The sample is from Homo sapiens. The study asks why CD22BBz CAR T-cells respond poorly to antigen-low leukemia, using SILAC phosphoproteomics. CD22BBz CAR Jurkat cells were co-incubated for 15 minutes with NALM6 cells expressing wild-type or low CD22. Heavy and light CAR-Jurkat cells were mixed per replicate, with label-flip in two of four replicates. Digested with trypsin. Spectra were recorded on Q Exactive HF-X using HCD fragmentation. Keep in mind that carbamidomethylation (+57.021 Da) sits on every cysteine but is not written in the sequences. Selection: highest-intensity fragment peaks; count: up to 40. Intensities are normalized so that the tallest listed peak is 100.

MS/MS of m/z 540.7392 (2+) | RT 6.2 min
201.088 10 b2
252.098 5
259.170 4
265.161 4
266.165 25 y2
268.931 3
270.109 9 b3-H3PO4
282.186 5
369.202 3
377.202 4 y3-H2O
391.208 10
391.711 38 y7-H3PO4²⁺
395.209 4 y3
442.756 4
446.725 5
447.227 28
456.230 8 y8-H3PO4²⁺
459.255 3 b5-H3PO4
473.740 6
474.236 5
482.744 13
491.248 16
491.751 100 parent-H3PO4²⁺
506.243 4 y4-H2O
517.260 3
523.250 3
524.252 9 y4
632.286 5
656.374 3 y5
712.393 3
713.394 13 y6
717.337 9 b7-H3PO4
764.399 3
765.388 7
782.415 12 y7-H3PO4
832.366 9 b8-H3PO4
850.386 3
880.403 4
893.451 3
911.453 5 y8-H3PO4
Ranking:
1) AES[Phospho]GK[Label:2H(4)]EEDK[Label:2H(4)]	99%
PTMs: phosphorylation on S3, a SILAC label on K5 and a SILAC label on K9
Molecular formula: C39H58[2H]8N11O22P
Cleavages seen: 6 of 8
From protein: Translocation protein SEC62 (SEC62, Q99442)
Observed mass: 1079.464 Da
Order not fixed by the main ion series: A1-E2, D8-K9